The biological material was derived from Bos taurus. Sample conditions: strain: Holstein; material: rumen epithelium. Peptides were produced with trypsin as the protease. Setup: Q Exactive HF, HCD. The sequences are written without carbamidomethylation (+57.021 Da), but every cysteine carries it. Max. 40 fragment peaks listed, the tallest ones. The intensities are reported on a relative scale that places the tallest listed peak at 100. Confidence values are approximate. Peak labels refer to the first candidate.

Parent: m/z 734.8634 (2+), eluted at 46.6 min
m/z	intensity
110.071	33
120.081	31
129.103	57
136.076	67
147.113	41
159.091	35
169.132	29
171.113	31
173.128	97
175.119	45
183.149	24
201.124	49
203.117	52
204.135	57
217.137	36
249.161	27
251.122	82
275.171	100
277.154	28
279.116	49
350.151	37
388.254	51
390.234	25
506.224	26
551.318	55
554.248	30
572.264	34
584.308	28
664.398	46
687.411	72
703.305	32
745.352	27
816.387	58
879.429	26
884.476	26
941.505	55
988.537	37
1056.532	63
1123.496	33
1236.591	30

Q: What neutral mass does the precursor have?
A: The neutral mass is 1467.712 Da, from (m/z − 1.00728) × 2.

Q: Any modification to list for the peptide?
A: No modification to report.

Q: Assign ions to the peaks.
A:
| m/z | ion |
|---|---|
| 147.113 | y1 +K |
| 204.135 | y2 +G |
| 390.234 | y4 +SV |
| 687.411 | y7 +PSL |
| 988.537 | y10 +SDV |
| 279.116 | b2 +FM |
| 350.151 | b3 +A |
| 129.103 | y1-H2O |
| 884.476 | y9-NH3 |
| 251.122 | a2 |
| 120.081 | imm(F) |

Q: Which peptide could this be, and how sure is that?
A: FMAMSDVPSLSVGK
Est. probability: 99%
Probable co-eluting peptide: IMKGEADAMSLDGGYLYIAGK, 3+, precursor 735.03. Ions: y3 275.171, y4 388.254, y5 551.318, b7 745.352, b8 816.387, y9 941.505, y10 1056.532